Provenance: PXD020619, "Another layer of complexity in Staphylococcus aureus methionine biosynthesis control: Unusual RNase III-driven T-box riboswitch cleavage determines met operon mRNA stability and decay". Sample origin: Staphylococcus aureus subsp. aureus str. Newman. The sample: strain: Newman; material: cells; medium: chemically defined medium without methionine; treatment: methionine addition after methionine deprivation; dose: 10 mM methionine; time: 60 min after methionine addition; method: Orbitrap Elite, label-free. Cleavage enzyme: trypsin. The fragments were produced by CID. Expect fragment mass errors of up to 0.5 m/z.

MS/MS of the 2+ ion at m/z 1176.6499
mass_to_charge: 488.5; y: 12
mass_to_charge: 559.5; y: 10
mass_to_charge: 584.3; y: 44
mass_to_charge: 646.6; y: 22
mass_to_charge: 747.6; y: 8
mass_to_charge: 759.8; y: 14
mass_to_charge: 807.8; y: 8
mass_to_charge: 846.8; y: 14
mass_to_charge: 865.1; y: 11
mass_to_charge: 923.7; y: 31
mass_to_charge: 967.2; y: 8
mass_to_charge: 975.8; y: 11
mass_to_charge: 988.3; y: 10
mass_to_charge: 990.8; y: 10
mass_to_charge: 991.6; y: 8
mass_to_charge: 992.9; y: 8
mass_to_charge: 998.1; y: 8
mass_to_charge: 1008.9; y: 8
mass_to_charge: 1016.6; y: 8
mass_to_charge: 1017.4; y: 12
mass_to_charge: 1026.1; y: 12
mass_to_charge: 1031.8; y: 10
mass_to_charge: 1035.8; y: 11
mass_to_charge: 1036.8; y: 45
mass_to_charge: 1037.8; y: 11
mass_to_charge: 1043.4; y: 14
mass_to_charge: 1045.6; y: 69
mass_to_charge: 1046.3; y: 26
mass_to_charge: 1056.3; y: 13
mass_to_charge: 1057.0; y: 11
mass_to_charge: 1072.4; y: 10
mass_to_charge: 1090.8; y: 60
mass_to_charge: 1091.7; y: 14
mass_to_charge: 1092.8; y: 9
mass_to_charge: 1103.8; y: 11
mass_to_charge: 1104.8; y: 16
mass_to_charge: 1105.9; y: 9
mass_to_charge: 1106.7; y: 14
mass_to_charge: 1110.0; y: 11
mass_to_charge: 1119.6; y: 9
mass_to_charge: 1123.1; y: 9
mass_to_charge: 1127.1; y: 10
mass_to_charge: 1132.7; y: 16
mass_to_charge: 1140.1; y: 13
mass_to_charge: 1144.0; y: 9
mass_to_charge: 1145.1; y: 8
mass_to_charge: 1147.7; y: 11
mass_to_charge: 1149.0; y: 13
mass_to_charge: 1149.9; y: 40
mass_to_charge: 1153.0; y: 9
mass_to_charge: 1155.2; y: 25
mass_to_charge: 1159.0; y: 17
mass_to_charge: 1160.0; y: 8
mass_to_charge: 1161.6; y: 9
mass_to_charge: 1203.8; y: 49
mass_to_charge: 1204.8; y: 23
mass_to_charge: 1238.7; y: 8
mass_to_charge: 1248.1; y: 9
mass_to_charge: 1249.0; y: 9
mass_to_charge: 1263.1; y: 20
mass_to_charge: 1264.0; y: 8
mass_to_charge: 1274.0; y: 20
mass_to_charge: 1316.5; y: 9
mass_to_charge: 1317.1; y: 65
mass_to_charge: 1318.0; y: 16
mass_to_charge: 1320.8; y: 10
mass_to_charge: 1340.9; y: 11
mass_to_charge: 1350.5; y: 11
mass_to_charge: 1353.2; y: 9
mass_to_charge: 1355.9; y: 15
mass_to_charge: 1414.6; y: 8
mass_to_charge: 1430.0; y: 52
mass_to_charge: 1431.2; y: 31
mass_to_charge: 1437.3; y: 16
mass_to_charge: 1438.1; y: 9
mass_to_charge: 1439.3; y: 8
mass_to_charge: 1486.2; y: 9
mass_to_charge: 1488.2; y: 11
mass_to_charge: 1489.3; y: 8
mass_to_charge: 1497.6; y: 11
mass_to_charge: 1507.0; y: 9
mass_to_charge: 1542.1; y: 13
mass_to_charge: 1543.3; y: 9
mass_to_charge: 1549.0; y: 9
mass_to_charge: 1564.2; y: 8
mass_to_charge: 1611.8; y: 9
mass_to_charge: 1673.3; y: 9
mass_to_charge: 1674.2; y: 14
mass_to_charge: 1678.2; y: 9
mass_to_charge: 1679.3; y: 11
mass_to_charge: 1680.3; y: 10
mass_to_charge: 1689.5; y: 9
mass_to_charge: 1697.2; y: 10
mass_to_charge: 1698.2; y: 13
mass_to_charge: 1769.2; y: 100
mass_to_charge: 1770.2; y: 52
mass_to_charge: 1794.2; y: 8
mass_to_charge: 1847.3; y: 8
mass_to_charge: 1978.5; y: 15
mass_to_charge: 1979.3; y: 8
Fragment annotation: y4 (488.5) | y5 (559.5) | b5 (584.3) | y6 (646.6) | y7 (759.8) | y8 (846.8) | b8 (923.7) | y9 (975.8) | a9 (1008.9) | b9 (1036.8) | b9 isotope (1037.8) | y19++ (1056.3) | y10 (1090.8) | y10 isotope (1091.7) | b10 (1149.9) | y11 (1203.8) | y11 isotope (1204.8) | b11 (1263.1) | b11 isotope (1264.0) | y12 (1317.1) | y12 isotope (1318.0) | y13 (1430.0) | b13 (1507.0) | y16 (1769.2) | y16 isotope (1770.2) | b16 (1794.2) | b17-H2O (1847.3) | b18 (1978.5) | b18 isotope (1979.3)
Assignment: (+57.02)-AIVNEPEILLLDESLSALDLK
How sure: 75%
Other candidates: something else (prob. 25%)
Observed mass: 2351.285 Da